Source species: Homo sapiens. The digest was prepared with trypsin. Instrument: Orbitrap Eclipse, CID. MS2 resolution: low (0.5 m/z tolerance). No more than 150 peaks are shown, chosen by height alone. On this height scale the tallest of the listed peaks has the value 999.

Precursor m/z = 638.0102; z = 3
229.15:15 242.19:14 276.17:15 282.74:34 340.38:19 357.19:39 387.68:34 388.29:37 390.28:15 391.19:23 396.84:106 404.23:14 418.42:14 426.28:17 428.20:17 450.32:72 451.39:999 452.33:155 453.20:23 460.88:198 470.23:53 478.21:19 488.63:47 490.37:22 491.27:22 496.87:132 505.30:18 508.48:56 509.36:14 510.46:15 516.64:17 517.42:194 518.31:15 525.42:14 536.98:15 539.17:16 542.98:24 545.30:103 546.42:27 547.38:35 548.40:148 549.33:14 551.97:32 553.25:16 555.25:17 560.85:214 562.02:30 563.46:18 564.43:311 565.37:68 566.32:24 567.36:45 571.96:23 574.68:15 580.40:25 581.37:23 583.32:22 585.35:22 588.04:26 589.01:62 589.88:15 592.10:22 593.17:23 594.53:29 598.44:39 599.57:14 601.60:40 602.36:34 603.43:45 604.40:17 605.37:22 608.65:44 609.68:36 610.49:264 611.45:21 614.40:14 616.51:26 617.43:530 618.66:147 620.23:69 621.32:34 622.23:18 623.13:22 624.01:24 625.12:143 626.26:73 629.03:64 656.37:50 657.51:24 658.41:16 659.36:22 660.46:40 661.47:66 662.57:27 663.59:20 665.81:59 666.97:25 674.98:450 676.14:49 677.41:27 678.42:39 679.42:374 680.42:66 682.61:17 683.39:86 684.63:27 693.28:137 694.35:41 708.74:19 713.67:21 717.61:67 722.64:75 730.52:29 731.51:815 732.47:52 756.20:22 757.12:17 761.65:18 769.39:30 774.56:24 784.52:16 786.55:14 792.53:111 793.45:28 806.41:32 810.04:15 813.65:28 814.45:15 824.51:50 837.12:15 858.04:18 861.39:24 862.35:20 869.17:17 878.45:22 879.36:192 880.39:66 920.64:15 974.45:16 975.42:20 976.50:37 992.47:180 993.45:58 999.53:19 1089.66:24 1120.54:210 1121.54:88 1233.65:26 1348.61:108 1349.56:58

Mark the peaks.
b3	391.19
y4^2+	396.84
y1	451.39
y1 iso1	452.33
y5^2+	460.88
b8^2+	496.87
y6^2+	517.42
b9^2+	560.85
y2	564.43
y7^2+	610.49
b10^2+	617.43
y3-H2O	661.47
y3-H2O iso1	662.57
y3	679.42
y3 iso1	680.42
b6	693.28
b6 iso1	694.35
b12^2+	731.51
y4-H2O	774.56
y4	792.53
y4 iso1	793.45
b7-H2O	861.39
b7	879.36
b7 iso1	880.39
b8	992.47
b8 iso1	993.45
b9	1120.54
b9 iso1	1121.54
b10	1233.65
b11	1348.61
b11 iso1	1349.56

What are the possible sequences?
FQDSSQWLQIDLK[TMTpro]
Estimated confidence: confident, 99%